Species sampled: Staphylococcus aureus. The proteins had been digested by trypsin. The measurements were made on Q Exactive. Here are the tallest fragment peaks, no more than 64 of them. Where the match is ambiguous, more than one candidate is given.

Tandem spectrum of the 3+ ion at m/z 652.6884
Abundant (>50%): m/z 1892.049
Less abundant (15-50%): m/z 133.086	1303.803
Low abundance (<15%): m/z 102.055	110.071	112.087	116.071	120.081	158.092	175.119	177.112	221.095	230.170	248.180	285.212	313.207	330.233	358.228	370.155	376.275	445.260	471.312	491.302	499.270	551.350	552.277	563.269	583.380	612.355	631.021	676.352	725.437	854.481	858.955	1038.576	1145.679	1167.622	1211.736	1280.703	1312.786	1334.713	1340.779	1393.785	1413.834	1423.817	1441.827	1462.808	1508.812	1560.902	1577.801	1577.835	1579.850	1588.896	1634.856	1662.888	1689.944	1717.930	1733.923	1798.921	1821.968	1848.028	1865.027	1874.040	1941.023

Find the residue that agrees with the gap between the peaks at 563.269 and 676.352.
Difference 113.083, in line with leucine or isoleucine (L/I) (residue mass 113.084).

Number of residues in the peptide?
The peptide is 12 residues long.

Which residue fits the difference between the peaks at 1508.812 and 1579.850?
A residue mass of 71.037, that of alanine (A), matches the observed gap of 71.038.

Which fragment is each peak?
- 1393.785: y9
- 175.119: y1
- 230.170: whole tag
- 499.270: b3-CH4SO
- 1579.850: y11
- 1717.930: b11-CH4SO
- 1340.779: b8-CH4SO
- 1038.576: y6
- 552.277: y4
- 612.355: b4-CH4SO
- 1441.827: b9-CH4SO
- 1211.736: b7-CH4SO
- 1508.812: y10
- 1588.896: b10-CH4SO
- 725.437: b5-CH4SO
- 120.081: F immonium
- 563.269: b3
- 1280.703: y8
- 854.481: b6-CH4SO
- 1167.622: y7
- 676.352: b4
- 158.092: y1-NH3
- 112.087: R-NH3 immonium
- 102.055: E immonium

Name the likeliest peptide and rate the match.
[TMT6plex]-M[Oxidation]ADLLEK[TMT6plex]ETFER
Estimated probability: 0.99

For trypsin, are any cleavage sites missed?
1 altogether: after K7.